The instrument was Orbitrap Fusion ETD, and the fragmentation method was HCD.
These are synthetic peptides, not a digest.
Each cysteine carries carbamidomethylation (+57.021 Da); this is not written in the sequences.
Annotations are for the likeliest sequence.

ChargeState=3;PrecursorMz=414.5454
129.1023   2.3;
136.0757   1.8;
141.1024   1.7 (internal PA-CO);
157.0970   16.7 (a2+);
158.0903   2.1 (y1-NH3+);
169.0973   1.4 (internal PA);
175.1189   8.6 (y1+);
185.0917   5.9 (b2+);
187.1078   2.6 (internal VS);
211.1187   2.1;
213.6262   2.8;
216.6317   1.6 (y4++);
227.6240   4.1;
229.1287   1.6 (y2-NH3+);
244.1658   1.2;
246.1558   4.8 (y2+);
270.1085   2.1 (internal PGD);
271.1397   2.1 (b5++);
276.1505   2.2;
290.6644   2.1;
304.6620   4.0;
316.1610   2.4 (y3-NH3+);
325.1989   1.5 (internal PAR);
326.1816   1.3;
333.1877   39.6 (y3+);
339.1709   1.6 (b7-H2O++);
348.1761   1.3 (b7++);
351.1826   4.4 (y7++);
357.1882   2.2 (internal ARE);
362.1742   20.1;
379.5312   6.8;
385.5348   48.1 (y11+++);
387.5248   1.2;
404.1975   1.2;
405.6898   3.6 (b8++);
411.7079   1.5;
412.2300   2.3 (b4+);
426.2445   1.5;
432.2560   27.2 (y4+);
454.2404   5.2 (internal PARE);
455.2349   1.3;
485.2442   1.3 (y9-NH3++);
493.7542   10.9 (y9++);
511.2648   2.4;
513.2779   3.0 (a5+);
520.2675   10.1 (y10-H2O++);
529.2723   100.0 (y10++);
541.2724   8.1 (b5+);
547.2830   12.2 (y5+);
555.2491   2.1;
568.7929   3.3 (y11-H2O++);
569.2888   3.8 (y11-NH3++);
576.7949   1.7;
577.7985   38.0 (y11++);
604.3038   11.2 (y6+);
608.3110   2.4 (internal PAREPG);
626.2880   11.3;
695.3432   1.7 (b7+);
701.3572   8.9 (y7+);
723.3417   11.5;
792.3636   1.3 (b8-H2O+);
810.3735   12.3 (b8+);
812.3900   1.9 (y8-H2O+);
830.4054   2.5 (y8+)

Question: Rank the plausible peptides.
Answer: SPAREPGDVSAR (0.99)